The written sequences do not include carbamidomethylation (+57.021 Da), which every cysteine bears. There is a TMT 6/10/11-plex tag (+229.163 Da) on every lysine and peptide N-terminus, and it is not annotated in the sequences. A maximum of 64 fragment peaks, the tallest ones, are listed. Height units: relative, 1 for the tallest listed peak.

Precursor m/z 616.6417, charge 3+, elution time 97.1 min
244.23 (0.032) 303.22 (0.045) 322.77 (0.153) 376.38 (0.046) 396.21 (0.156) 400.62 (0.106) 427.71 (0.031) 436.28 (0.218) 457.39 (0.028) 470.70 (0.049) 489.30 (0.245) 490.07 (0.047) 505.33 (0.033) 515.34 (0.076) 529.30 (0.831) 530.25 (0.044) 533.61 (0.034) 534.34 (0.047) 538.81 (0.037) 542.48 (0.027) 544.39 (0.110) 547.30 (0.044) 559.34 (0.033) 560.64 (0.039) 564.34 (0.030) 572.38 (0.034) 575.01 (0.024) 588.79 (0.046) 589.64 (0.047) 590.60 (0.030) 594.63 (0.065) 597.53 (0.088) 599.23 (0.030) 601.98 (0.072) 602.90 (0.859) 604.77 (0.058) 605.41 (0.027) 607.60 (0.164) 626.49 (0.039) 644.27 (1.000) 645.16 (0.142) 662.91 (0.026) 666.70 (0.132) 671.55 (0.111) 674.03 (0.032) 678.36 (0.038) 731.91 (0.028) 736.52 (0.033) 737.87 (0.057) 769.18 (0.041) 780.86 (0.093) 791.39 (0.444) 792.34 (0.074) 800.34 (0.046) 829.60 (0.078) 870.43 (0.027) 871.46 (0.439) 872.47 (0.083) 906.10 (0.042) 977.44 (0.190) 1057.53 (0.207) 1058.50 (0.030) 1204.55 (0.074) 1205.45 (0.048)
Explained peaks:
* 303.22 = y_2
* 322.77 = y_5++
* 396.21 = y_6++
* 400.62 = b_5++
* 436.28 = b_6++
* 489.30 = y_7++
* 529.30 = a_3 or b_7++
* 547.30 = y_4
* 602.90 = b_8++
* 644.27 = y_5
* 645.16 = y_5 isotope
* 671.55 = b_4
* 791.39 = y_6
* 792.34 = y_6 isotope
* 800.34 = b_5
* 871.46 = b_6
* 872.47 = b_6 isotope
* 977.44 = y_7
* 1057.53 = b_7
* 1058.50 = b_7 isotope
* 1204.55 = b_8
* 1205.45 = b_8 isotope
Shortlist: {"DVINEAWFPEDQR": "99%"}
Modified residues: only the fixed ones | Elemental formula: C80[13C]4H123N20[15N]O26 | Calculated monoisotopic mass: 1846.9053 Da | Matched intensity: 73% | Protein's organism: Homo sapiens | Neutral mass: 1846.903 Da

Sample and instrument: Sample from Homo sapiens. Peptides were generated by digestion with trypsin. Note that the data were acquired on Orbitrap Fusion Lumos with CID fragmentation. Fragment tolerance: 0.5 m/z.